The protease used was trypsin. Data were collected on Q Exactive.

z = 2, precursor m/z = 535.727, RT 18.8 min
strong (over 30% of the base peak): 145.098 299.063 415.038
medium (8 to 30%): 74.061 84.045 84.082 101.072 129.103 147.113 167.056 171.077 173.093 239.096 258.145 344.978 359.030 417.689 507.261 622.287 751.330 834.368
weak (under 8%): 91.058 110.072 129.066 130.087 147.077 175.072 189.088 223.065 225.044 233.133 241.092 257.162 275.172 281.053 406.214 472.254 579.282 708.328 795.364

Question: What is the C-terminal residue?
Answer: It is lysine (K).

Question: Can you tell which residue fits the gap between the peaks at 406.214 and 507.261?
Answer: The step is 101.047; threonine (T) has residue mass 101.048 and matches it.

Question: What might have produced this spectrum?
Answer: TAM[+15.9949]EDTMQK (secure)

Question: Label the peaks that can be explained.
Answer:
145.098 → a2+
74.061 → a1+
173.093 → b2+
129.103 → y1-H2O+
147.113 → y1+
622.287 → y5+
84.045 → imm(E-H2O)
84.082 → imm(K-NH3)
751.330 → y6+
507.261 → y4+
258.145 → y2-NH3+
101.072 → imm(Q)
834.368 → y7-CH4SO+
406.214 → y3+
130.087 → y1-NH3+
275.172 → y2+
257.162 → y2-H2O+

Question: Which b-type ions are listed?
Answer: b2.